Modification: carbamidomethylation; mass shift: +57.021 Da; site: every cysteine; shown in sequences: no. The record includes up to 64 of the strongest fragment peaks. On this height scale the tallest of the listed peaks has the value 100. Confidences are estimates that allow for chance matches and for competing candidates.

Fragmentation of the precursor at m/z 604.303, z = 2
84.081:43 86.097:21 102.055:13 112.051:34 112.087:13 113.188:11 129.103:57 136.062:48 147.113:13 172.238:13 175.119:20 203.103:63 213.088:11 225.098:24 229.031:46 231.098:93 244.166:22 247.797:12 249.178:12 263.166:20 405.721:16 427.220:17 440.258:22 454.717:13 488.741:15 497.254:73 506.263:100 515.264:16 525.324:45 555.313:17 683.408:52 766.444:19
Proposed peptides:
  TEIT[Phospho]PDVKPK: 99%
Mods: phosphorylation on T4
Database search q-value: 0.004
From protein: Protein kinase domain-containing protein (CELE_Y105C5A.24, Q9NF64)
Position in protein: 338-347
Observed mass: 1206.591 Da
Fragment ions: 231.098 b2, 203.103 a2, 129.103 y1-H2O, 683.408 y6, 84.081 imm K-NH3, 244.166 y2, 86.097 imm L/I, 766.444 y7-H3PO4, 427.220 b4-H3PO4, 555.313 p-H3PO4^2, 147.113 y1, 102.055 imm E, 213.088 b2-H2O

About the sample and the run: The sample was taken from Caenorhabditis elegans. The study asks how C. elegans encodes a learned salt concentration, and seeks neuronal targets of the kinase PKC-1. Neuron-specific proteins were biotinylated by pan-neuronal TurboID and enriched with streptavidin. Total and phosphopeptide profiles were then compared between pkc-1 loss-of-function mutants and worms expressing gain-of-function pkc-1 pan-neuronally, in triplicate. Experimental condition: material: whole animals, neuronal proteins labelled by TurboID; genotype: pkc-1(nj3) loss of function; pan-neuronal TurboID; time: young adult; extract: streptavidin-enriched proteins, phosphopeptides. Proteolysis was carried out with trypsin. The fragmentation method was HCD, and the measurements were made on Q Exactive HF.